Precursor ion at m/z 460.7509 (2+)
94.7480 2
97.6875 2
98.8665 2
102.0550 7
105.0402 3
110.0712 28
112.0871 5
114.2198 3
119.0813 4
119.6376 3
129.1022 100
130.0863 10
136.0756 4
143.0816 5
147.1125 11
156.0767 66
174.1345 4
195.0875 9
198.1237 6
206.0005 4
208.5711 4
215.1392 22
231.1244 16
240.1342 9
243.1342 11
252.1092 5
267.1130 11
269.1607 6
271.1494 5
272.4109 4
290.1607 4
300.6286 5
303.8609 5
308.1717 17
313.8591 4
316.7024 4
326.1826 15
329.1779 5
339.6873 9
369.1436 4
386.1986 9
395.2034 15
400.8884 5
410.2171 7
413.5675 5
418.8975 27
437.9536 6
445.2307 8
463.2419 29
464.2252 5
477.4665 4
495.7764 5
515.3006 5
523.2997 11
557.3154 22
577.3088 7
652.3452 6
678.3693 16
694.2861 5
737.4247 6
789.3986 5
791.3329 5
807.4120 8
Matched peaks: 156.0767 is y1; 463.2419 is y4; 110.0712 is imm(H); 215.1392 is a2; 308.1717 is y3-H2O; 678.3693 is y6; 326.1826 is y3; 395.2034 is y7-H2O++; 243.1342 is b2; 339.6873 is y6++; 445.2307 is y4-H2O; 807.4120 is y7; 102.0550 is imm(E); 410.2171 is internal-SKHG; 577.3088 is b5-H2O; 652.3452 is b6; 269.1607 is y2; 789.3986 is y7-H2O
Interpretation: LESKHGIH
Confidence: 99%
Molecular formula: C40H65N13O12; Mass error: -0.3 ppm; Bonds covered: 6 of 7; Source protein: Transaldolase (tald-1, Q966C7); Location: 145-152; Observed mass: 919.487 Da; Cleavage: one end was not made by the enzyme; Residues the ladder does not order: S3-K4

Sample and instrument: The origin of the sample is Caenorhabditis elegans. The study asks whether the disordered C-terminal domain of the synaptonemal complex protein SYP-4 carries phosphorylation sites that regulate meiotic crossovers in C. elegans. HA-tagged SYP-4 was immunoprecipitated from meiotic nuclei of synchronised young adults (three biological replicates; two trypsin-digested, one chymotrypsin-digested) and analysed for phosphosites. There are no treatment or genotype comparisons. The protease used was chymotrypsin.